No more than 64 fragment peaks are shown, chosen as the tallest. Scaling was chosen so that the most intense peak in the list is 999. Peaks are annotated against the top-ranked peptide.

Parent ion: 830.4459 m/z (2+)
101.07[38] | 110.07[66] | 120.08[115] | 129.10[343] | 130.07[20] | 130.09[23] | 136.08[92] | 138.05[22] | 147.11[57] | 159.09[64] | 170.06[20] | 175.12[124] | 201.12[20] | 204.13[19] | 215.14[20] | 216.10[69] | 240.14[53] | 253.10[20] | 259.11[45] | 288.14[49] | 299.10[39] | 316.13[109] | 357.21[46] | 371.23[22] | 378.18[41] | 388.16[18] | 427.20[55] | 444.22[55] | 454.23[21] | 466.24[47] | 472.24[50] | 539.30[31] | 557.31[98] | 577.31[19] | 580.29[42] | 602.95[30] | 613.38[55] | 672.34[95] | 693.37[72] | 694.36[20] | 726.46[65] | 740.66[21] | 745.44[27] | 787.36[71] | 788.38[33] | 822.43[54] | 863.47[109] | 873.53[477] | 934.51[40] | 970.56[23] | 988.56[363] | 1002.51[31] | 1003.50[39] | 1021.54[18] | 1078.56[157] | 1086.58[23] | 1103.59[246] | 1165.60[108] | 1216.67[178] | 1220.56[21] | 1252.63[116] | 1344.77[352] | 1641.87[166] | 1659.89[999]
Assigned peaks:
147.11: y1
613.38: y5
726.46: y6
873.53: y7
988.56: y8
1103.59: y9
1216.67: y10
1344.77: y11
316.13: b2
444.22: b3
557.31: b4
672.34: b5
787.36: b6
129.10: y1-H2O
130.09: y1-NH3
427.20: b3-NH3
539.30: b4-H2O
288.14: a2
1659.89: p
357.21: internal KLD
371.23: internal EKL
472.24: internal KLDN[Deamidated]
120.08: imm F
159.09: imm W
Putative peptide: WEKLDN[Deamidated]FINRPVK - 0.99
Bonds covered: 8 of 12
Precursor neutral mass: 1658.877 Da
Order not shown by the fragments: W1-E2, N9-V12

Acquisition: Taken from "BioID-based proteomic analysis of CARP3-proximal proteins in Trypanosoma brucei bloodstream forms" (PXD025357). Sample source (organism): Trypanosoma brucei. Sample conditions: material: cells; time: bloodstream form. The peptides come from proteins digested with trypsin. Recorded on Q Exactive. Multiply charged fragments may be listed at their singly charged m/z, since the data were charge-deconvoluted.